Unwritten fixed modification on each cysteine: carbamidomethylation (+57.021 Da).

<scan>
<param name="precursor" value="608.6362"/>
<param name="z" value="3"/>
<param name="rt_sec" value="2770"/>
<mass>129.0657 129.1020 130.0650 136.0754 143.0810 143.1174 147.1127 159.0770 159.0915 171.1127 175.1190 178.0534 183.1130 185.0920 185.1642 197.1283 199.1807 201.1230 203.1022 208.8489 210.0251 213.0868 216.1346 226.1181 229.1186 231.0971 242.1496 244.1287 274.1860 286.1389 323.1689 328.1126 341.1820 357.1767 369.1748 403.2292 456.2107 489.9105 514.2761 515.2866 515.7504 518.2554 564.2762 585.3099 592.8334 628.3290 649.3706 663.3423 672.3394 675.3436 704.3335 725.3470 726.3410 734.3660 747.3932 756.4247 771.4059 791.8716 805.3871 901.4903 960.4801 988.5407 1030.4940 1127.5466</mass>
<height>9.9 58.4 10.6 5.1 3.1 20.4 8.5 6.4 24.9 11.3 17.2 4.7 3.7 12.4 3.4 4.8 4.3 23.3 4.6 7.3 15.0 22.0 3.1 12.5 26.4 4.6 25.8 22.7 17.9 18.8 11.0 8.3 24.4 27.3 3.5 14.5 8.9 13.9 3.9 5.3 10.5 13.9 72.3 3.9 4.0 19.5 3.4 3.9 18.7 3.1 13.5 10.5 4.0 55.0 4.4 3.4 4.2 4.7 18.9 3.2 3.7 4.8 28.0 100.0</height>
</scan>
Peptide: AGLDPDKPPQTWDEVR
P(correct): 99%
Modified residues: none
Chemical formula: C80H122N22O27
Share of listed intensity explained: 74%
Cleavages seen: 12 of 15
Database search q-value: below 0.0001
Species: Amycolatopsis mediterranei
Order not fixed by the main ion series: A1-G2, P5-D6, P9-Q10
Fragment matches: 175.1190 y1, 274.1860 y2, 403.2292 y3, 518.2554 y4, 704.3335 y5, 805.3871 y6, 1030.4940 y8, 515.7504 y8^2, 1127.5466 y9, 564.2762 y9^2, 628.3290 y10^2, 734.3660 y12^2, 791.8716 y13^2, 129.0657 b2, 242.1496 b3, 357.1767 b4, 143.1174 int(GL-CO), 171.1127 int(GL), 185.0920 int(DP-CO), 201.1230 int(LD-CO), 213.0868 int(DP), 216.1346 int(DK-CO), 226.1181 int(PQ), 229.1186 int(LD), 244.1287 int(DK), 286.1389 int(GLD), 323.1689 int(PPQ), 328.1126 int(DPD), 341.1820 int(PDK), 456.2107 int(DPDK), 663.3423 int(PDKPPQ), 159.0915 Imm-W

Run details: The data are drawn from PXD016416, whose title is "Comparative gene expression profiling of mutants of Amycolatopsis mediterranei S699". Sample origin: Amycolatopsis mediterranei S699. The enzyme used for digestion was trypsin. The instrument in this experiment was Q Exactive.